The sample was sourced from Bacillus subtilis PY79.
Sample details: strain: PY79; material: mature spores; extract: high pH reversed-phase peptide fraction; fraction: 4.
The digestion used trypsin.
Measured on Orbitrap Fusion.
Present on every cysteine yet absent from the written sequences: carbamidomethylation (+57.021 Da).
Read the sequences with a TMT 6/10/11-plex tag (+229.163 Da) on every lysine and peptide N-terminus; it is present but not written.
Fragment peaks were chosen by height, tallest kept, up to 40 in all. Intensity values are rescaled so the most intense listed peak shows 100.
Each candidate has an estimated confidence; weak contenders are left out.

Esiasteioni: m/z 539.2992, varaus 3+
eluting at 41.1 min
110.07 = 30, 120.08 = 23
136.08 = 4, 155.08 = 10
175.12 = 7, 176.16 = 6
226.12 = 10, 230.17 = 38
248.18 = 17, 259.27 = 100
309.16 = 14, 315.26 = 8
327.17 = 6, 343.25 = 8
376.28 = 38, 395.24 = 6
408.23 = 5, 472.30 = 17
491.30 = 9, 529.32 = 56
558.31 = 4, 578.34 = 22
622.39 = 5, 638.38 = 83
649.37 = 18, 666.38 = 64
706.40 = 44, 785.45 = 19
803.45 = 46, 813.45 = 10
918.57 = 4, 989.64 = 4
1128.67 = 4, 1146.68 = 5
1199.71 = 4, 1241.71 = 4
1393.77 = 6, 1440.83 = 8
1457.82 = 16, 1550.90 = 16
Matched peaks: 110.07 (Imm-H), 120.08 (Imm-F), 155.08 (internal PG), 226.12 (internal PGA), 230.17 (intact tag), 315.26 (a1+), 343.25 (b1+), 376.28 (y1+), 472.30 (b2+), 491.30 (y2+), 529.32 (b3+), 578.34 (y3+), 638.38 (a4+), 649.37 (y4+), 666.38 (b4+), 706.40 (y5+), 785.45 (a5+), 803.45 (y6+), 813.45 (b5+)
Ranked matches: {"IEGHFPGASDK": "near certain, 99%"}
Modifications: only the fixed ones
Elemental formula: C67[13C]8H116N16[15N]2O21
Monoisotopic mass: 1614.8772 Da
Error: -0.9 ppm
Matched intensity: 69%
Bond coverage: 10 of 10
From protein: Putative adenine deaminase YerA (yerA, O34909)
Protein positions: 207-217
Taxon: Bacillus subtilis
Measured neutral mass: 1614.876 Da
Residues the ladder does not order: none